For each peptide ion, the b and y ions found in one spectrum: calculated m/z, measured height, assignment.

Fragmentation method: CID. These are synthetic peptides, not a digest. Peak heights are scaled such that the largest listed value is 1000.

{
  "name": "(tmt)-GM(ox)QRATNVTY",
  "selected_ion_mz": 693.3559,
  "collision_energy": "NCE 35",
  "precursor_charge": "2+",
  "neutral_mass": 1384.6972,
  "mzs": [283.129, 287.192, 382.197, 395.216, 434.227, 445.739, 476.746, 496.240, 502.761, 550.264, 552.295, 562.286, 597.288, 602.819, 668.325, 718.387, 789.424, 824.426, 890.472, 952.485, 1004.514, 1099.520, 1103.583, 1204.631],
  "intensities": [180, 50, 20, 40, 40, 30, 100, 10, 250, 10, 720, 310, 10, 1000, 30, 60, 20, 60, 40, 80, 50, 20, 130, 10],
  "annotation": ["y(2)", "b(1)", "y(3)", "b(5) 2+", "b(2)", "b(6) 2+", "y(8) 2+", "y(4)", "b(7) 2+", "y(9) 2+", "b(8) 2+", "b(3)", "y(5)", "b(9) 2+", "y(6)", "b(4)", "b(5)", "y(7)", "b(6)", "y(8)", "b(7)", "y(9)", "b(8)", "b(9)"]
}

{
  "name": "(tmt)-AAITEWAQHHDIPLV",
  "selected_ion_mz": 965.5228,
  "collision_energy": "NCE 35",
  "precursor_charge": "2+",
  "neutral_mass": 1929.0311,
  "mzs": [301.207, 328.223, 372.244, 441.307, 485.328, 586.376, 619.330, 672.838, 687.859, 693.393, 715.419, 745.373, 779.904, 801.915, 815.423, 830.452, 850.441, 901.498, 906.983, 972.535, 1029.548, 1100.594, 1215.627, 1237.653, 1445.717, 1489.739, 1602.823],
  "intensities": [10, 20, 20, 10, 20, 20, 50, 20, 60, 30, 50, 1000, 30, 900, 20, 30, 130, 100, 150, 20, 10, 80, 10, 60, 10, 20, 30],
  "annotation": ["b(1)", "y(3)", "b(2)", "y(4)", "b(3)", "b(4)", "b(9) 2+", "y(11) 2+", "b(10) 2+", "y(6)", "b(5)", "b(11) 2+", "y(13) 2+", "b(12) 2+", "y(14) 2+", "y(7)", "b(13) 2+", "b(6)", "b(14) 2+", "b(7)", "y(9)", "b(8)", "y(10)", "b(9)", "y(12)", "b(11)", "b(12)"]
}

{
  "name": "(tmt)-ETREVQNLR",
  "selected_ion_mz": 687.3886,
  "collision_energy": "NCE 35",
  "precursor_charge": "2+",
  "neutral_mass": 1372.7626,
  "mzs": [288.203, 359.213, 373.206, 402.246, 457.762, 460.260, 486.769, 508.286, 530.305, 543.791, 600.333, 616.362, 629.373, 745.404, 758.416, 844.473, 914.517, 972.531, 1015.564, 1086.574, 1199.658],
  "intensities": [53, 160, 32, 21, 64, 74, 96, 1000, 85, 149, 181, 128, 223, 85, 128, 32, 43, 43, 117, 53, 202],
  "annotation": ["y(2)", "b(1)", "b(4) 2+", "y(3)", "y(7) 2+", "b(2)", "b(6) 2+", "y(8) 2+", "y(4)", "b(7) 2+", "b(8) 2+", "b(3)", "y(5)", "b(4)", "y(6)", "b(5)", "y(7)", "b(6)", "y(8)", "b(7)", "b(8)"]
}

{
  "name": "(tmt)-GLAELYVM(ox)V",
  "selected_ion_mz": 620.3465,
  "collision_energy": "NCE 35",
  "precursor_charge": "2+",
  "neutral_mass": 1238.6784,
  "mzs": [265.122, 364.190, 471.313, 527.253, 600.355, 640.337, 713.440, 876.503, 975.571, 1122.607],
  "intensities": [475, 300, 50, 200, 100, 75, 250, 575, 1000, 25],
  "annotation": ["y(2)", "y(3)", "b(3)", "y(4)", "b(4)", "y(5)", "b(5)", "b(6)", "b(7)", "b(8)"]
}

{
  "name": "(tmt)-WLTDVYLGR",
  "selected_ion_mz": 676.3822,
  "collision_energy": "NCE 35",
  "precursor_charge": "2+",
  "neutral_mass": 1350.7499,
  "mzs": [232.140, 304.182, 345.224, 416.250, 508.288, 529.334, 607.356, 630.381, 722.383, 745.408, 823.431, 844.477, 936.515, 1007.540, 1120.624, 1177.646],
  "intensities": [10, 50, 10, 160, 50, 110, 1000, 80, 70, 870, 160, 200, 230, 170, 60, 90],
  "annotation": ["y(2)", "y(5) 2+", "y(3)", "b(1)", "y(4)", "b(2)", "y(5)", "b(3)", "y(6)", "b(4)", "y(7)", "b(5)", "y(8)", "b(6)", "b(7)", "b(8)"]
}

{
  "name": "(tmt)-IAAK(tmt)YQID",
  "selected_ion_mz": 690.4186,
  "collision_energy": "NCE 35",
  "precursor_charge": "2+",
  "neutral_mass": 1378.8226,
  "mzs": [343.254, 414.291, 421.797, 485.328, 503.328, 538.251, 567.358, 623.900, 842.586, 895.509, 966.546, 1005.650, 1037.583, 1133.708],
  "intensities": [90, 70, 110, 40, 130, 30, 1000, 570, 20, 50, 80, 20, 180, 10],
  "annotation": ["b(1)", "b(2)", "b(4) 2+", "b(3)", "b(5) 2+", "y(4)", "b(6) 2+", "b(7) 2+", "b(4)", "y(5)", "y(6)", "b(5)", "y(7)", "b(6)"]
}

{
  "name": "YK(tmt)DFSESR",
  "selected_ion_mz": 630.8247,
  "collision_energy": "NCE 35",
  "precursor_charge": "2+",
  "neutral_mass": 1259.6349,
  "mzs": [262.151, 313.151, 370.664, 391.194, 392.216, 435.732, 478.226, 500.253, 521.328, 543.769, 549.293, 625.294, 636.355, 740.321, 783.424, 870.456, 999.498, 1086.531],
  "intensities": [780, 20, 10, 20, 10, 20, 70, 50, 230, 60, 50, 840, 910, 160, 130, 140, 1000, 230],
  "annotation": ["y(2)", "y(5) 2+", "y(6) 2+", "y(3)", "b(4) 2+", "b(5) 2+", "y(4)", "b(6) 2+", "b(2)", "b(7) 2+", "y(7) 2+", "y(5)", "b(3)", "y(6)", "b(4)", "b(5)", "b(6)", "b(7)"]
}

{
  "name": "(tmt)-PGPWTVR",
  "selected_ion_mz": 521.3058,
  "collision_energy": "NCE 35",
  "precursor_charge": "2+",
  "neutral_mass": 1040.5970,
  "mzs": [175.119, 384.244, 658.367, 667.377, 715.389, 768.424, 867.493],
  "intensities": [500, 375, 375, 625, 250, 1000, 875],
  "annotation": ["y(1)", "b(2)", "y(5)", "b(4)", "y(6)", "b(5)", "b(6)"]
}

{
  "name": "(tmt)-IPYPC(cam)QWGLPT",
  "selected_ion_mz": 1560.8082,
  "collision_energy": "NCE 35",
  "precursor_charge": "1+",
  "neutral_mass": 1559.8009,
  "mzs": [603.370, 860.454, 958.445, 988.512, 1121.508, 1174.592, 1218.561, 1231.613, 1344.697, 1441.750],
  "intensities": [90, 40, 180, 90, 10, 170, 540, 170, 1000, 50],
  "annotation": ["b(3)", "b(5)", "y(8)", "b(6)", "y(9)", "b(7)", "y(10)", "b(8)", "b(9)", "b(10)"]
}

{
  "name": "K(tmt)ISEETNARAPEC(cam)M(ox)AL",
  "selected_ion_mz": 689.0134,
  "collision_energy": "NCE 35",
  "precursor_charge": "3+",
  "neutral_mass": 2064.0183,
  "mzs": [344.216, 350.174, 408.737, 459.261, 471.349, 510.205, 516.282, 517.742, 551.801, 558.381, 574.763, 625.287, 629.851, 639.248, 665.370, 713.896, 736.300, 754.329, 778.418, 797.845, 807.338, 816.466, 858.433, 917.514, 931.951, 963.439, 967.469, 1034.476, 1148.519],
  "intensities": [12, 24, 49, 24, 24, 73, 73, 37, 49, 207, 49, 439, 573, 219, 1000, 49, 293, 12, 219, 12, 159, 37, 159, 49, 219, 49, 122, 37, 12],
  "annotation": ["b(4) 2+", "y(3)", "b(5) 2+", "b(6) 2+", "b(2)", "y(4)", "b(7) 2+", "y(9) 2+", "b(8) 2+", "b(3)", "y(10) 2+", "y(11) 2+", "b(9) 2+", "y(5)", "b(10) 2+", "b(11) 2+", "y(6)", "y(13) 2+", "b(12) 2+", "y(14) 2+", "y(7)", "b(5)", "b(13) 2+", "b(6)", "b(14) 2+", "y(8)", "b(15) 2+", "y(9)", "y(10)"]
}

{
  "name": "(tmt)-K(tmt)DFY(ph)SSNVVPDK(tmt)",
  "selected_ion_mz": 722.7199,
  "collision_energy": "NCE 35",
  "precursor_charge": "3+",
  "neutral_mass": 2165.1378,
  "mzs": [294.218, 351.731, 376.276, 425.265, 491.303, 546.780, 587.428, 588.355, 590.296, 633.812, 687.424, 690.834, 702.455, 732.852, 740.368, 786.492, 790.366, 895.942, 900.535, 1464.697],
  "intensities": [20, 90, 180, 20, 20, 30, 60, 760, 50, 20, 190, 380, 40, 10, 730, 40, 1000, 70, 20, 10],
  "annotation": ["b(1) 2+", "b(2) 2+", "y(1)", "b(3) 2+", "y(2)", "b(4) 2+", "b(1)", "y(3)", "b(5) 2+", "b(6) 2+", "y(4)", "b(7) 2+", "b(2)", "y(10) 2+", "b(8) 2+", "y(5)", "y(11) 2+", "b(11) 2+", "y(6)", "y(10)"]
}

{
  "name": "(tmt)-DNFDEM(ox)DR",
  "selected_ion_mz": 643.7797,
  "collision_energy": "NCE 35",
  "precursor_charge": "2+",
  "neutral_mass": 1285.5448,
  "mzs": [290.146, 345.197, 437.181, 459.240, 566.224, 606.308, 681.251, 721.335, 828.319, 850.378, 942.362, 997.413, 1112.440],
  "intensities": [20, 120, 70, 40, 440, 50, 20, 1000, 20, 260, 100, 40, 190],
  "annotation": ["y(2)", "b(1)", "y(3)", "b(2)", "y(4)", "b(3)", "y(5)", "b(4)", "y(6)", "b(5)", "y(7)", "b(6)", "b(7)"]
}

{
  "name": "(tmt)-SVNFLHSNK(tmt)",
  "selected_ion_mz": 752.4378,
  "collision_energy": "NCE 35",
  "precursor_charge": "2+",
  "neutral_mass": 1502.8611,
  "mzs": [317.202, 357.708, 376.276, 416.271, 464.266, 487.785, 490.319, 507.782, 530.314, 544.806, 577.351, 594.340, 677.382, 714.410, 790.466, 827.494, 927.525, 974.562, 1014.557, 1088.605, 1128.600, 1187.673],
  "intensities": [170, 20, 210, 160, 10, 10, 250, 10, 370, 30, 790, 50, 650, 1000, 720, 420, 450, 220, 130, 310, 130, 120],
  "annotation": ["b(1)", "y(4) 2+", "y(1)", "b(2)", "b(6) 2+", "y(6) 2+", "y(2)", "b(7) 2+", "b(3)", "y(7) 2+", "y(3)", "y(8) 2+", "b(4)", "y(4)", "b(5)", "y(5)", "b(6)", "y(6)", "b(7)", "y(7)", "b(8)", "y(8)"]
}